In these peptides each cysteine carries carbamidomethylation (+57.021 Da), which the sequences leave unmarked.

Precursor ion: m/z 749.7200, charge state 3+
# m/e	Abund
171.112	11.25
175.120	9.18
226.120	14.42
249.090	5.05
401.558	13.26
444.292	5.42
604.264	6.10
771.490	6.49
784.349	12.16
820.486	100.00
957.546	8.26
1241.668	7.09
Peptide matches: {"AVTNM[Oxidation]TLNFGPQHPAAHGVLR": 0.90}
Modified residues: oxidation on M5
Calculated monoisotopic mass: 2246.1379 Da
Share of listed intensity explained: 77%
Source protein: NADH dehydrogenase [ubiquinone] iron-sulfur protein 2, mitochondrial (Ndufs2, Q91WD5)
Taxon: Mus musculus
Measured neutral mass: 2246.138 Da
Peak assignments:
171.112 → b2
175.120 → y1
226.120 → internal PQ
249.090 → internal M[Oxidation]T
444.292 → y4
820.486 → y8
957.546 → y9

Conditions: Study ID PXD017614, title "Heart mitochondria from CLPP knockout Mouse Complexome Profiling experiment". The sample originates from Mus musculus. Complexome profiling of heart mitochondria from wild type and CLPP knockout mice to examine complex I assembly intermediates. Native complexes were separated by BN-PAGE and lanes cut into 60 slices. Sample details: material: heart mitochondria; extract: digitonin, BN-PAGE gel slices. Proteins were subjected to digestion with trypsin. MS/MS acquired on Q Exactive. Charge deconvolution was applied to those fragments whose charge was readable.